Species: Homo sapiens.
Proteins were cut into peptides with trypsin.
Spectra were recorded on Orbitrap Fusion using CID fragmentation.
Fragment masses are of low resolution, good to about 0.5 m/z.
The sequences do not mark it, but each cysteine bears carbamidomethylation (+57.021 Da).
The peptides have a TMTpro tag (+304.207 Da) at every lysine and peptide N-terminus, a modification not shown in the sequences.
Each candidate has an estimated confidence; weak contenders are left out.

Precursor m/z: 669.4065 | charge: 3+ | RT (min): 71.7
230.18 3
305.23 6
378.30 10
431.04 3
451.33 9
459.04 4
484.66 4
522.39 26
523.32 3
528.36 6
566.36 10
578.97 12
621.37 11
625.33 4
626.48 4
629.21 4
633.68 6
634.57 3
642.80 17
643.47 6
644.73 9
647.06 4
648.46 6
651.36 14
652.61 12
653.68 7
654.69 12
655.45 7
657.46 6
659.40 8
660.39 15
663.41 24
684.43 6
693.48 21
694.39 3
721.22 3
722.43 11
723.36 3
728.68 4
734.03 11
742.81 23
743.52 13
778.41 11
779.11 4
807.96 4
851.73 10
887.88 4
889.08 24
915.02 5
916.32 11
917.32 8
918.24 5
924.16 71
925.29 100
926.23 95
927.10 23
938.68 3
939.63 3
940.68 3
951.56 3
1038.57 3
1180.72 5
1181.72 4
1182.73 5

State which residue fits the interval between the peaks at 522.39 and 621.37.
Gap of 98.98 observed, consistent with residue mass 99.07 for valine (V).

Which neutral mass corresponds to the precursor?
It is 2005.198 Da, since (m/z − 1.00728) × 3 gives that value.

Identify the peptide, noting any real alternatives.
SGSKSTQTVAK
Posterior probability: 99%
Alternative assignments: -

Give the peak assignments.
451.33 (y1+), 522.39 (y2+), 523.32 (y2+ isotope), 528.36 (b5++), 578.97 (b6++), 621.37 (y3+), 642.80 (b7++), 663.41 (p-H2O+++), 693.48 (b8++), 722.43 (y4+), 723.36 (y4+ isotope), 734.03 (b9-H2O++), 742.81 (b9++), 778.41 (b10++), 807.96 (y10++), 1038.57 (y7+)

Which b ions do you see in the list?
b5, b6, b7, b8, b9 and b10.